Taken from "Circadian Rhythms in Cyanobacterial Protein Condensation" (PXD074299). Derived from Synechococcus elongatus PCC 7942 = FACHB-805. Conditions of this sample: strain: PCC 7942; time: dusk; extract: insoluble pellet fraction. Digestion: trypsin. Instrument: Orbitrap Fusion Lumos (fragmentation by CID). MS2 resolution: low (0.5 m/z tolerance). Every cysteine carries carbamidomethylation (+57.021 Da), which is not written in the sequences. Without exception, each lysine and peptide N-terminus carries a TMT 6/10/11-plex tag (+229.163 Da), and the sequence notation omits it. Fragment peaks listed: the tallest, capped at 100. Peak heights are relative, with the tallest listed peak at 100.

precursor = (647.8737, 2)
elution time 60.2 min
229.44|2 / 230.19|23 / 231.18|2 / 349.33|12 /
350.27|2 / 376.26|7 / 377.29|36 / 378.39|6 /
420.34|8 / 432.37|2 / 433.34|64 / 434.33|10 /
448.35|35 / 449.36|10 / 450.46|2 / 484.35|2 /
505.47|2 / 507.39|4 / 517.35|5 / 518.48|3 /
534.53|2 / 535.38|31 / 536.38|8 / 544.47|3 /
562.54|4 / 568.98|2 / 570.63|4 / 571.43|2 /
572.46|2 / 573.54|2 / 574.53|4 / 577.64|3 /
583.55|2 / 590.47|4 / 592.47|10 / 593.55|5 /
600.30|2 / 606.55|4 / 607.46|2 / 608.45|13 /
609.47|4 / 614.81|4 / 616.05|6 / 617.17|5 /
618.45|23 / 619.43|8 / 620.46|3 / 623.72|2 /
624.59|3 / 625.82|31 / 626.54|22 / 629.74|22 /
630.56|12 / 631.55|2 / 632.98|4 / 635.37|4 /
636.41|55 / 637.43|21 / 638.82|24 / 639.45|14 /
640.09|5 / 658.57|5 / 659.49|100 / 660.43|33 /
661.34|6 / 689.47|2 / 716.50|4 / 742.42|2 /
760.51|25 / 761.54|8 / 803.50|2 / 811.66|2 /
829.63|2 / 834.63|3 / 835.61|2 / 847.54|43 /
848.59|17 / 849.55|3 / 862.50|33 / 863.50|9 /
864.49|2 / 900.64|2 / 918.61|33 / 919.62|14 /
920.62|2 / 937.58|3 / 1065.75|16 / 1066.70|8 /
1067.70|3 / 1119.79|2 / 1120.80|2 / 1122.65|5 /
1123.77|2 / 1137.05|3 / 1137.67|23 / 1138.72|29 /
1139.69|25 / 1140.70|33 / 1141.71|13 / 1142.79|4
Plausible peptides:
- FASTPEGK: 0.99
Molecular formula: C53[13C]8H97N11[15N]2O17
Intensity explained: 60%
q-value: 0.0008
Specificity: one end was not made by the enzyme
Peaks accounted for: 349.33 is a1, 376.26 is y1, 377.29 is b1, 378.39 is b1 13C, 420.34 is a2, 433.34 is y2, 434.33 is y2 13C, 448.35 is b2, 449.36 is b2 13C, 507.39 is a3, 517.35 is b3-H2O, 535.38 is b3, 536.38 is b3 13C, 544.47 is y3-H2O, 562.54 is y3, 608.45 is a4, 618.45 is b4-H2O, 619.43 is b4-H2O 13C, 636.41 is b4, 637.43 is b4 13C, 638.82 is p-H2O^2, 659.49 is y4, 660.43 is y4 13C, 760.51 is y5, 761.54 is y5 13C, 847.54 is y6, 848.59 is y6 13C, 862.50 is b6, 863.50 is b6 13C, 900.64 is y7-H2O, 918.61 is y7